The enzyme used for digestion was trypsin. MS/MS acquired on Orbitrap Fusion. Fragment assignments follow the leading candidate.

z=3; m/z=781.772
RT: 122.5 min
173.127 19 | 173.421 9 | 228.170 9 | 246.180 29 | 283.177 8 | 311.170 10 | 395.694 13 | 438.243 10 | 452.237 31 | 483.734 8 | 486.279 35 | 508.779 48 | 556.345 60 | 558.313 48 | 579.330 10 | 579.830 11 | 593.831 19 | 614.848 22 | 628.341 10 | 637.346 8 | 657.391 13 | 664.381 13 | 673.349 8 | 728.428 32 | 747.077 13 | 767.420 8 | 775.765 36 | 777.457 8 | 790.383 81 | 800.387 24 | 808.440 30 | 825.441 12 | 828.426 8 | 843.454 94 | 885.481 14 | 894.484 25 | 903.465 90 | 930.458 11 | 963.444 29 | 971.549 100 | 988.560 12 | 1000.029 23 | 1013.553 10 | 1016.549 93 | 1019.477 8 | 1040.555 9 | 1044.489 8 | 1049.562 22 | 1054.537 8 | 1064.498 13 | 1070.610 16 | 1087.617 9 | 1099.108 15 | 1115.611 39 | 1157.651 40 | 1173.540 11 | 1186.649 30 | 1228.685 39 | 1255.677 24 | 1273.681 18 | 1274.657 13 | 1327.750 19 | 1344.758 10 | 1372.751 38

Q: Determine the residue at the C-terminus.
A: K = lysine.

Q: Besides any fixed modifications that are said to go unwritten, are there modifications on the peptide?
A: The answer is no.

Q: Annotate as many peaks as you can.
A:
- 173.13: y3++
- 228.17: y2-H2O
- 246.18: y2
- 311.17: internal-PGGV
- 395.69: b7++
- 452.24: b8++
- 486.28: y10++
- 508.78: b9++
- 556.35: y6
- 558.31: b10++
- 579.33: y12++
- 579.83: y12++ 13C
- 593.83: b11++
- 614.85: y13++
- 628.34: b12-H2O++
- 637.35: b12++
- 657.39: y7
- 664.38: y14++
- 728.43: y8
- 775.77: parent-H2O+++
- 777.46: y16++
- 790.38: b7
- 808.44: b15++
- 825.44: y9-H2O
- 843.45: y9
- 885.48: b17-H2O++
- 894.48: b17++
- 903.47: b8
- 971.55: y10
- 988.56: a9
- 1000.03: b20++
- 1016.55: b9
- 1040.56: b21-H2O++
- 1049.56: b21++
- 1070.61: y11
- 1087.62: a10
- 1099.11: b22++
- 1115.61: b10
- 1157.65: y12
- 1186.65: b11
- 1228.69: y13
- 1255.68: b12-H2O
- 1273.68: b12
- 1327.75: y14
- 1344.76: a13
- 1372.75: b13

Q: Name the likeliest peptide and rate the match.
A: RYANIGDIIVASVKDATPGGVVK (prob. 99%)

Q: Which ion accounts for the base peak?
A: The ion observed at m/z 971.549 is y10. It represents the last 10 residues (KDATPGGVVK), charge 1+.

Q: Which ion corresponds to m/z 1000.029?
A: Ion: b20++. m/z: 1000.029. Corresponds to the first 20 residues (RYANIGDIIVASVKDATPGG), charge 2+.

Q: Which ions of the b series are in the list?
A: b7, b8, b9, b10, b11, b12, b13, b15, b17, b20, b21 and b22.

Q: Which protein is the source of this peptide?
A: Large ribosomal subunit protein uL14 (rplN, A0A3E2V8F0, Enterocloster citroniae), residues 31 to 53 (not unique: other genes encoding it, 2).